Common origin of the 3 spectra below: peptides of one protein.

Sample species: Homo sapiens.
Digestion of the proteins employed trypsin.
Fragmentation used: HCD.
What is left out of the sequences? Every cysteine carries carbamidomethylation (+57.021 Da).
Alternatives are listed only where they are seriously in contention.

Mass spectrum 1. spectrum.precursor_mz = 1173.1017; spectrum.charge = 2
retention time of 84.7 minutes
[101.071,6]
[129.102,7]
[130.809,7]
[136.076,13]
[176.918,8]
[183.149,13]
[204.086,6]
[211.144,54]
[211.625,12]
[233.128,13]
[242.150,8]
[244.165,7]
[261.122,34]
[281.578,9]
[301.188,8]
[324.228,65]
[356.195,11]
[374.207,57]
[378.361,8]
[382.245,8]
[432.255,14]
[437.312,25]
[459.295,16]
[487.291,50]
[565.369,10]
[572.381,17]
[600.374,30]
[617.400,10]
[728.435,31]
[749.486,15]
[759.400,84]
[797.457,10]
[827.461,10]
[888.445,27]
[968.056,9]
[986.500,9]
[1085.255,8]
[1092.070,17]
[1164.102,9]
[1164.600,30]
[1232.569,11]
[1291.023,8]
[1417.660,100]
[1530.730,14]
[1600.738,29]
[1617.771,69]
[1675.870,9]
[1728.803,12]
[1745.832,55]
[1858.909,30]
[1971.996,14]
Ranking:
1. YPLLLQSIGQNTEEPTEREK (99%)
Ion assignments:
ion	m/z
y12	1417.660
y6	759.400
y14	1617.771
int(PLL)	324.228
b3	374.207
y15	1745.832
int(PL)	211.144
b4	487.291
b2	261.122
b6	728.435
parent-NH3++	1164.600
b5	600.374
y16	1858.909
y14-NH3	1600.738
y7	888.445
int(PLLL)	437.312
a5	572.381
a4	459.295
y3	432.255
y13	1530.730
y17	1971.996
imm. Y	136.076
a2	233.128
int(PL-CO)	183.149
y15-NH3	1728.803
y10	1232.569
b3-H2O	356.195
b7-H2O	797.457
int(PLLLQ)	565.369
parent-H2O++	1164.102
y17++	986.500
int(LQ)	242.150
y1-H2O	129.102
imm. Q	101.071

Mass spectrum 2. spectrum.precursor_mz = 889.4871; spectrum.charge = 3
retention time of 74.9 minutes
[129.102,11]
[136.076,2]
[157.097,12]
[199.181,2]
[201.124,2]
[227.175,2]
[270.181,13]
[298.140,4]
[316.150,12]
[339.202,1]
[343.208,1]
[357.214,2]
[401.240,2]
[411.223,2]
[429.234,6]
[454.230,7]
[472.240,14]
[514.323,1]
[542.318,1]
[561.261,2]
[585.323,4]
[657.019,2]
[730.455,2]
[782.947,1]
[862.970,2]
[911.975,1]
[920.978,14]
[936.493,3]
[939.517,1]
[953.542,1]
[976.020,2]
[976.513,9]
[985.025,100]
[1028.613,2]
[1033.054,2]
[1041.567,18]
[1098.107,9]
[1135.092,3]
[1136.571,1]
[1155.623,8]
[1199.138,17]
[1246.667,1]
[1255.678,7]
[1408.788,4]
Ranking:
1. (carb)-ILSDLLPFCRPGPEGQLAATALRK (99%)
Ion assignments:
ion	m/z
y18++	985.025
y19++	1041.567
y22++	1199.138
b4	472.240
b2	270.181
int(LSD)	316.150
b1	157.097
a1	129.102
y20++	1098.107
y18-NH3++	976.513
y21++	1155.623
b4-H2O	454.230
y23++	1255.678
int(LSDL)	429.234
b5	585.323
int(LSD-H2O)	298.140
y14	1408.788
y17++	936.493
int(PFCR)	561.261
int(LL)	227.175
int(LL-CO)	199.181
y10	1028.613
y18-H2O++	976.020
y16++	862.970
y7	730.455
y19-NH3++	1033.054
b3	357.214
int(LS)	201.124
y15++	782.947
b3-H2O	339.202
y23-H2O++	1246.667

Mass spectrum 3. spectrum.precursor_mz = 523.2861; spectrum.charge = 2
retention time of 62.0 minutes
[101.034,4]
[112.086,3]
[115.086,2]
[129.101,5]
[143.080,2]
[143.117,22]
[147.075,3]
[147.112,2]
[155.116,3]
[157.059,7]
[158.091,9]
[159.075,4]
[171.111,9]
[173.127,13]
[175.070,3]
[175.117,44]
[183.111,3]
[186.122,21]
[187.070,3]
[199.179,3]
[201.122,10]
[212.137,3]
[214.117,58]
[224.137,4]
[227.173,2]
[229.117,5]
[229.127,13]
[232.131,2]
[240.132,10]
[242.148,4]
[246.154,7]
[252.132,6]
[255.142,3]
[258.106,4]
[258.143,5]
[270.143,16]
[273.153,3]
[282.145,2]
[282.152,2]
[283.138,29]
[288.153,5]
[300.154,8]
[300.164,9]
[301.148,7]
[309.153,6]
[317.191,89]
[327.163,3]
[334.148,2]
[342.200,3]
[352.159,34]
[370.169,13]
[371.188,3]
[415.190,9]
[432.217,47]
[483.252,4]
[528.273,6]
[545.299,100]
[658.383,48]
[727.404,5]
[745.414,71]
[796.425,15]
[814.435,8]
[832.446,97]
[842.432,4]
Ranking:
1. (carb)-GLSSILDAAR (99%)
Ion assignments:
ion	m/z
y5	545.299
y8	832.446
y3	317.191
y7	745.414
b2	214.117
y6	658.383
y4	432.217
y1	175.117
b3-H2O	283.138
a2	186.122
int(LSS-H2O)	270.143
y2-NH3	229.127
int(LS-CO)	173.127
b4-H2O	370.169
int(LS)	201.122
y1-NH3	158.091
y4-NH3	415.190
y3-NH3	300.164
y8-H2O	814.435
int(LDA)	300.154
y2	246.154
int(SS-H2O)	157.059
b3	301.148
y5-NH3	528.273
int(LD)	229.117
y7-H2O	727.404
int(LSS)	288.153
b1	101.034
int(DA-CO)	159.075
int(DAA)	258.106
b5-H2O	483.252
int(IL-CO)	199.179
int(ILD)	342.200
int(DA)	187.070
int(LDAA)	371.188
int(LS-H2O)	183.111
y5++	273.153
imm. R-NH3	112.086
int(SS-CO)	147.075
int(SS)	175.070
int(IL)	227.173
int(AA-CO)	115.086
int(AA)	143.080

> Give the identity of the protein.
Rho guanine nucleotide exchange factor 1 (ARHGEF1, Q92888).

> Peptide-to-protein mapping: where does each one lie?
GLSSILDAAR (264-273), YPLLLQSIGQNTEEPTEREK (568-587), ILSDLLPFCRPGPEGQLAATALRK (807-830).

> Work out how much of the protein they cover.
They cover 6% of the protein, 54 of its 912 residues.